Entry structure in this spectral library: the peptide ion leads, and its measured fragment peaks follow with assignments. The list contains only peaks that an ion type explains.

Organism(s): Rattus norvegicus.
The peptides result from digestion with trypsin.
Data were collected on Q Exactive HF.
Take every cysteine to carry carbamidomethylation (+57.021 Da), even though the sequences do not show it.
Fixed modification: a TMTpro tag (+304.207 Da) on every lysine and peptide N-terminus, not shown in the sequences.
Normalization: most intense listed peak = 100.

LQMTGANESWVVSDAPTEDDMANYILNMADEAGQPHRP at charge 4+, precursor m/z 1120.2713
159.092 90 W immonium
244.093 9 int. NE
418.298 10 b1
443.177 9 int. PTED
506.283 45 y4
546.357 19 b2
558.204 14 int. PTEDD
677.397 27 b3
691.363 15 y6
762.400 15 y7
778.445 33 b4
817.455 24 b5-H2O
835.466 25 b5
891.443 25 y8
906.503 60 b6
1006.470 18 y9
1020.545 25 b7
1077.507 27 y10
1149.588 100 b8
1208.542 22 y11
1218.609 89 b9-H2O
1236.622 72 b9
1322.591 43 y12
1404.689 69 b10-H2O
1422.702 16 b10
1435.675 56 y13
1521.768 13 b11
1548.759 26 y14
1711.820 15 y15
1825.863 16 y16
1896.902 9 y17
2567.117 14 y23-H2O
2585.137 47 y23
2656.174 17 y24
2858.237 15 y26
2957.303 12 y27
Confidence in the match: near certain

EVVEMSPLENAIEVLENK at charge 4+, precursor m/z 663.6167
183.149 7 int. PL-CO
211.144 5 int. PL
215.139 4 int. LE-CO
243.134 7 int. LE
305.214 8 cleaved tag
340.188 13 int. PLE
428.214 4 int. LENA
434.257 14 b1
451.320 21 y1
454.230 9 int. PLEN
525.268 17 int. PLENA
533.325 39 b2
548.336 5 y2-NH3
565.363 44 y2
632.394 47 b3
638.351 7 int. PLENAI
676.395 7 y3-H2O
677.378 6 y3-NH3
694.405 41 y3
733.441 5 a4
761.436 100 b4
807.489 26 y4
892.476 24 b5
906.558 10 y5
961.498 19 b6-H2O
979.508 38 b6
1035.600 15 y6
1148.685 6 y7
1189.646 5 b8
1318.687 4 b9
1414.717 6 b10-H2O
1485.758 11 b11-H2O
1503.767 33 b11
Confidence in the match: near certain

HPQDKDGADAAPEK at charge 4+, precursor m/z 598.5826
110.071 7 H immonium
305.214 11 cleaved tag
414.278 15 a1
442.273 51 b1
451.320 42 y1
562.352 8 y2-H2O
580.362 35 y2
667.384 7 b3
677.415 100 y3
748.453 5 y4
782.413 6 b4
888.475 7 int. PQDKD
1329.741 17 b6
1386.763 11 b7
1429.805 6 a8
1457.799 13 b8
1555.802 5 b9-NH3
1572.826 96 b9
1615.869 5 a10
1643.863 39 b10
1714.900 11 b11
Confidence in the match: near certain

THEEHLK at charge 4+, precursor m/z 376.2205
110.071 100 H immonium
249.099 3 int. HE-H2O
267.109 6 int. HE
272.164 5 b2(2+)
305.214 27 cleaved tag
336.685 5 b3(2+)
378.141 4 int. HEE-H2O
378.267 4 a1
396.150 3 int. HEE
406.262 12 b1
451.320 42 y1
515.326 6 a2
543.321 4 b2
564.404 8 y2
672.363 5 b3
801.406 25 b4
910.469 23 a5
938.465 7 b5
Confidence in the match: near certain